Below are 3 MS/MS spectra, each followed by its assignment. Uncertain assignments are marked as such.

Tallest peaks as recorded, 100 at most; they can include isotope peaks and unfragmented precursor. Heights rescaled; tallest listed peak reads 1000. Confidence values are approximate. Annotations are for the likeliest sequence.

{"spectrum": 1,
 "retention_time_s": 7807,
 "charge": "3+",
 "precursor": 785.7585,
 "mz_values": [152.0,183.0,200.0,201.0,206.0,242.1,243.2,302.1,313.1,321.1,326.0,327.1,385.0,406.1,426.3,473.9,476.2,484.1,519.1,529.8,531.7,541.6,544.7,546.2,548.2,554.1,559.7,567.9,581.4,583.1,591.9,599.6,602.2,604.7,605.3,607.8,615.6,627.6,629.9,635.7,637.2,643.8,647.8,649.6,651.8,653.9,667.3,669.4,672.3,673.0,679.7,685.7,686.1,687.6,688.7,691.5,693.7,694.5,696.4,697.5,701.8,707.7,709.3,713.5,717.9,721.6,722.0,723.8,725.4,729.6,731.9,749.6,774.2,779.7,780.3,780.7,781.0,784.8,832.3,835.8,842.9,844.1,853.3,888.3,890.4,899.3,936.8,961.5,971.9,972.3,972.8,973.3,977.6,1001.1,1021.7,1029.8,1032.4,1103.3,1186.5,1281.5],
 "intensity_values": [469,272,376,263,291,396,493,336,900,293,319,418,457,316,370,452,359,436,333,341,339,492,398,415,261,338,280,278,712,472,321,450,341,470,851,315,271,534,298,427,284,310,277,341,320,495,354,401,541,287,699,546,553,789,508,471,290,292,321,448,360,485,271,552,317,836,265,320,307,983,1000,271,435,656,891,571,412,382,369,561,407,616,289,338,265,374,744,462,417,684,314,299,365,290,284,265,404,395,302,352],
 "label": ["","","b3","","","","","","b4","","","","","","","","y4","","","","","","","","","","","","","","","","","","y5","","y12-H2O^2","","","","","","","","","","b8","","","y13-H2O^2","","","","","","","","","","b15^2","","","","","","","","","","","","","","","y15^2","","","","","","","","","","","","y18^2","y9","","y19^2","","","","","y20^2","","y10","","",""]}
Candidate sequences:
1. GAALVAALEPVDSKATALAESVDR at M+1 (good, 90%)

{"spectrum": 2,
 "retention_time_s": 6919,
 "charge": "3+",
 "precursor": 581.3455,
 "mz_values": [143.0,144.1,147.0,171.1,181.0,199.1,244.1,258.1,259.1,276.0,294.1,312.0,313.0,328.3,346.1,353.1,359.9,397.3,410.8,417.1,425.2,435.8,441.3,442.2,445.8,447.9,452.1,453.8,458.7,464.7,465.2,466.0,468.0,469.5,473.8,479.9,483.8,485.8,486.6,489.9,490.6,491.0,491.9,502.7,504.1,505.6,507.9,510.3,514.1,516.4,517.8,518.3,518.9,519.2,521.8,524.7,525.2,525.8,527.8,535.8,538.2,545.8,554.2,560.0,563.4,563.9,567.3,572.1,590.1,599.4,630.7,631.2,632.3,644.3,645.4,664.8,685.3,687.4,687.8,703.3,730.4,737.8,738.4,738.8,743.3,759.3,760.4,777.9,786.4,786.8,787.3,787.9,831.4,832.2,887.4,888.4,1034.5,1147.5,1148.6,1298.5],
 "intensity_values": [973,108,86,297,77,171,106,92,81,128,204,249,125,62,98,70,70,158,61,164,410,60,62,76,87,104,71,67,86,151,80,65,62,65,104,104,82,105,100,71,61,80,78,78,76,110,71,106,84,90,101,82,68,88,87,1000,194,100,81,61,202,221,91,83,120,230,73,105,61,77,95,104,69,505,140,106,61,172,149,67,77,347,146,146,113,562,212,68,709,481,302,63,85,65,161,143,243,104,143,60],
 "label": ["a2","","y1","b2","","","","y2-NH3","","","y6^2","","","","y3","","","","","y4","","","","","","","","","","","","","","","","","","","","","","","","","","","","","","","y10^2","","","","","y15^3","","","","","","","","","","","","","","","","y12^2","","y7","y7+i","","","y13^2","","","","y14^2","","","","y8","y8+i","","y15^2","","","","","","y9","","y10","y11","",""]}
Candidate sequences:
1. GIPTLILFKN[Deamidated]GAVAAQK (firm, 98%)

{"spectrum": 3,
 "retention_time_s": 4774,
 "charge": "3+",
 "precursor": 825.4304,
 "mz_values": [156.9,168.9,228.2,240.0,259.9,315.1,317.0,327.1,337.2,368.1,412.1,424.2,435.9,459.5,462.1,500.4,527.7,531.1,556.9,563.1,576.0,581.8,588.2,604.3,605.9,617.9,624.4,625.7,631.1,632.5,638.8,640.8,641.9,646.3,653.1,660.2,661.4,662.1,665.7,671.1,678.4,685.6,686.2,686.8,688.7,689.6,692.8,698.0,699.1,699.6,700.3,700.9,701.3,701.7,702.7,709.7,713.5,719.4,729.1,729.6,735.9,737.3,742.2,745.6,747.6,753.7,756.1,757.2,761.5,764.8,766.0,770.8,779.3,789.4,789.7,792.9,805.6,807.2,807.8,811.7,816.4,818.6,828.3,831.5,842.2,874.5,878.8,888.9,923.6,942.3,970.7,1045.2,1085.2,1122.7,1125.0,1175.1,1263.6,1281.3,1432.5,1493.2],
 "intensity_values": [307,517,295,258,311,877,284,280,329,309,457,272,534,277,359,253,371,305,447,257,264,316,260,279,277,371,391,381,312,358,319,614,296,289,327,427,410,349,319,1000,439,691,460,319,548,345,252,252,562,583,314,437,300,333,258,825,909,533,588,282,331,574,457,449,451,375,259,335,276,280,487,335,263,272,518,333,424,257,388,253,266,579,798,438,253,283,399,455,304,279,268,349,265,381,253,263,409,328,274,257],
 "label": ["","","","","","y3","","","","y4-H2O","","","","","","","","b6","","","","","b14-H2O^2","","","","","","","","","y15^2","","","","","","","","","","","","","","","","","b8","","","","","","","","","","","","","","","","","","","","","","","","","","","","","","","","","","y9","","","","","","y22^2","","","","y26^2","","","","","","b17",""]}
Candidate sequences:
1. STDGVAPAPAPASAPAAAAASGVQAAPAK at M+1 (speculative, 30%)
2. something else (fair, 70%)

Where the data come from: Sample source (organism): Cupriavidus necator H16. Conditions of this sample: strain: H16 (ATCC 17699); material: cell pellet; medium: defined minimal medium DSM 55 modified. Protein cleavage by trypsin. Instrument used: Orbitrap Fusion Lumos. MS2 resolution: low (0.5 m/z tolerance).